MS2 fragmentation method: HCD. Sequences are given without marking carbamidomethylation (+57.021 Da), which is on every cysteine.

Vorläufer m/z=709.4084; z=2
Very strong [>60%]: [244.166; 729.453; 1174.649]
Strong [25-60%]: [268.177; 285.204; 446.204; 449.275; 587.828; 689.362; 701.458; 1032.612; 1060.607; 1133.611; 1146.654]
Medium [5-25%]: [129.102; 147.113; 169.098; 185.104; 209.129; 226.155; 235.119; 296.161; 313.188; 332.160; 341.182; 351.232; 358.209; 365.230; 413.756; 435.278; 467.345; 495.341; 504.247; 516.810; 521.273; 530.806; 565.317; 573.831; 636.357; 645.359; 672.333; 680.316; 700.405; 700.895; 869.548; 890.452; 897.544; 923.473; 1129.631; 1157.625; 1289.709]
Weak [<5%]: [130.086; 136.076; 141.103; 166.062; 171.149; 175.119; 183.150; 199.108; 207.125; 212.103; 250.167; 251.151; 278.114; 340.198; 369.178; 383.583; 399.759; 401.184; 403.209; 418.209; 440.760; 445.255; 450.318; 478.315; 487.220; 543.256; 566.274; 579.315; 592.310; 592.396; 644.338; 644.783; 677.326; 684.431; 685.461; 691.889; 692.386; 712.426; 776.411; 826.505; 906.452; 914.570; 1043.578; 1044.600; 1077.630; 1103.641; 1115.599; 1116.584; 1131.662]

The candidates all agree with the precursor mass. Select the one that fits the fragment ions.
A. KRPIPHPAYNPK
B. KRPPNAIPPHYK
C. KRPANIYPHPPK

Which one? A, KRPIPHPAYNPK.

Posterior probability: 99%
Fragment annotation:
y1-H2O: 129.102
y1-NH3: 130.086
Imm-Y: 136.076
internal-PA-CO: 141.103
y1: 147.113
internal-PA: 169.098
internal-PH-CO: 207.125
internal-NP: 212.103
y2-H2O: 226.155
internal-PH: 235.119
y2: 244.166
b2-NH3: 268.177
internal-YN: 278.114
b2: 285.204
internal-PAY: 332.160
y3-H2O: 340.198
y3-NH3: 341.182
y3: 358.209
b6^2: 365.230
internal-PHPA: 403.209
b7^2: 413.756
b8-NH3^2: 440.760
internal-PIPH: 445.255
internal-PAYN: 446.204
b8^2: 449.275
a4: 467.345
b4-NH3: 478.315
b4: 495.341
y4-NH3: 504.247
y4: 521.273
b9^2: 530.806
internal-PAYNP: 543.256
internal-PHPAY: 566.274
b10-NH3^2: 579.315
b10^2: 587.828
y5: 592.310
b5: 592.396
b11^2: 636.357
y11^2: 645.359
y6-NH3: 672.333
internal-PHPAYN: 680.316
y6: 689.362
p-H2O^2: 700.405
p-NH3^2: 700.895
a6: 701.458
b6-NH3: 712.426
b6: 729.453
b7: 826.505
a8: 869.548
b8: 897.544
y8-NH3: 906.452
y8: 923.473
a9: 1032.612
b9-NH3: 1043.578
b9: 1060.607
y10-NH3: 1116.584
y10: 1133.611
a10: 1146.654
b10-NH3: 1157.625
b10: 1174.649
y11: 1289.709